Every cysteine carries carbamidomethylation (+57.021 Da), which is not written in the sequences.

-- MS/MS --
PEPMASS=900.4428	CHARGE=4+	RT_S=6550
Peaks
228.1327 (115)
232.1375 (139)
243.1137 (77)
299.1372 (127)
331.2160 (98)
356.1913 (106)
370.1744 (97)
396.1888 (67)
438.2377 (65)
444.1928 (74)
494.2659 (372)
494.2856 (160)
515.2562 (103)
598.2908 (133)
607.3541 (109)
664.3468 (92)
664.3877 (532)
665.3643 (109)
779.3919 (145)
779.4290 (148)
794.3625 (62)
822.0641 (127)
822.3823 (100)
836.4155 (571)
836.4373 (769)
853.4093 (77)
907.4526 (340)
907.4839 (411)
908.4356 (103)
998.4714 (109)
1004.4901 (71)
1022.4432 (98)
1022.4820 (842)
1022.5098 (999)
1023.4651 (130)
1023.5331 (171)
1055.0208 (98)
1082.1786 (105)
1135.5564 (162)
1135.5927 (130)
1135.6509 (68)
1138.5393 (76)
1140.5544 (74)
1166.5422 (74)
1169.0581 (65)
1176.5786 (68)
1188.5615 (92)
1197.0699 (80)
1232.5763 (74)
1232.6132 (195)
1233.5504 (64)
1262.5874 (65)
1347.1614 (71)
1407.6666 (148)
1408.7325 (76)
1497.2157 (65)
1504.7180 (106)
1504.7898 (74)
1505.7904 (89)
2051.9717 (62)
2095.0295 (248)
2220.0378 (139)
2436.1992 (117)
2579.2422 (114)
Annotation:
232.1375,y2
494.2659,y4
607.3541,y5
664.3877,y6
779.3919,y7
836.4155,y8
907.4526,y9
1022.4820,y10
1135.5564,y11
1407.6666,y14
1504.7180,y15
228.1327,b2
356.1913,b3
998.4714,b18^2
2095.0295,b19
1197.0699,b22^2
1232.5763,b23^2
822.0641,b23^3
1004.4901,y10-18
1140.5544,y22-18^2
396.1888,b4-17
1188.5615,b22-17^2
Rank 1: INQGFQAGLSWVHDRDGNVPSNAIDAGDGIYVGR (0.90)
Formula: C156H236N48O51
Matched intensity: 43%
Bonds covered: 15 of 33
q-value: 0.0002
Neutral mass: 3597.742 Da
Residues whose order the peaks leave open: I1-N2, G4-N18, S21-N22, Y31-V32, G33-R34

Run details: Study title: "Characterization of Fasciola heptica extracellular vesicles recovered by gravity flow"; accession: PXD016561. Sample source (organism): Fasciola hepatica. The study characterises the protein cargo of extracellular vesicles released in vitro by adult Fasciola hepatica and isolated by a gravity flow dialysis method, comparing it with vesicles from differential centrifugation, and tests their immunomodulatory effects on murine dendritic cells. The deposited data are a shotgun proteomics identification of the gravity-flow vesicles. Sample conditions: material: extracellular vesicles from excretory-secretory products; time: adult stage, 5 h culture; extract: gravity flow dialysis isolation. Proteins were digested with trypsin.